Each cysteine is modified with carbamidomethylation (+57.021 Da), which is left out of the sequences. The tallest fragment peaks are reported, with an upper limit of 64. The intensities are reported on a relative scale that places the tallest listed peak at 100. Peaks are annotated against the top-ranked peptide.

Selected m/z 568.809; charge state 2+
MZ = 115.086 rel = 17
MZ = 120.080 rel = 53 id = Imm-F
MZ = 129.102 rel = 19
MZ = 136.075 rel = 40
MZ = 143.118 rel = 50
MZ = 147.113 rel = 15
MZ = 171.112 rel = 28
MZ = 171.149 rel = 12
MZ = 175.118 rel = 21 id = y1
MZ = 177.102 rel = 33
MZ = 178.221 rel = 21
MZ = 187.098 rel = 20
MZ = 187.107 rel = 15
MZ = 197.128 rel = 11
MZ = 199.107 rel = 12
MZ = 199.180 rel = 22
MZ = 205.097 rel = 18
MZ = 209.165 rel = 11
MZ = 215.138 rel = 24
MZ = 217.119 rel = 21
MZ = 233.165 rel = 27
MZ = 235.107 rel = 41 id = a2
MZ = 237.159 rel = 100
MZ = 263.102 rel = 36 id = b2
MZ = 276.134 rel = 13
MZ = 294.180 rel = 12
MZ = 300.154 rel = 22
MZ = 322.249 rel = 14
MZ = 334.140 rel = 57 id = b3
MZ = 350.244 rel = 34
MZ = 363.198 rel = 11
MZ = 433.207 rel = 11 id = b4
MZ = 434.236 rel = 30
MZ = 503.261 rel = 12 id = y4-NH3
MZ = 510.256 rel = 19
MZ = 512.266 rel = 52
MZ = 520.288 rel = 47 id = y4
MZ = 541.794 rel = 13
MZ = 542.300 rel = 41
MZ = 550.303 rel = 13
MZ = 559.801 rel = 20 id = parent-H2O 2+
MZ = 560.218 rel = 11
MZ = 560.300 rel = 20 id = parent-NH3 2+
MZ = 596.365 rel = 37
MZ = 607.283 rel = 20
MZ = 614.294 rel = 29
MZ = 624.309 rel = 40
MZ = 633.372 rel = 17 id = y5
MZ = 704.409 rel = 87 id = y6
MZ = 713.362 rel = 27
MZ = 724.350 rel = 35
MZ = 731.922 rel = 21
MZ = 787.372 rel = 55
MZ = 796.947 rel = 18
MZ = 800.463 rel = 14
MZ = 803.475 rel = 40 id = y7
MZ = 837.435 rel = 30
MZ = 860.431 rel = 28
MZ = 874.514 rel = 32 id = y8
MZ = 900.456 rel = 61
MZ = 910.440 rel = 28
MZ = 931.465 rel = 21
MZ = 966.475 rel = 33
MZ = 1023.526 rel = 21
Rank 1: DFAVAIPTFR
Est. probability: 0.99
Mods: none
Backbone bonds with an ion: 6 of 9
Protein match: Collagen alpha-3(VI) chain (COL6A3, P12111)
Protein positions: 1183-1192
Measured neutral mass: 1135.603 Da

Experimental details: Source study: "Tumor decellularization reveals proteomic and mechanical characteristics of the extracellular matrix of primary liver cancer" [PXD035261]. This sample is of Homo sapiens origin. Cleaved with trypsin. Fragmentation by HCD; spectra measured on Orbitrap Fusion Lumos.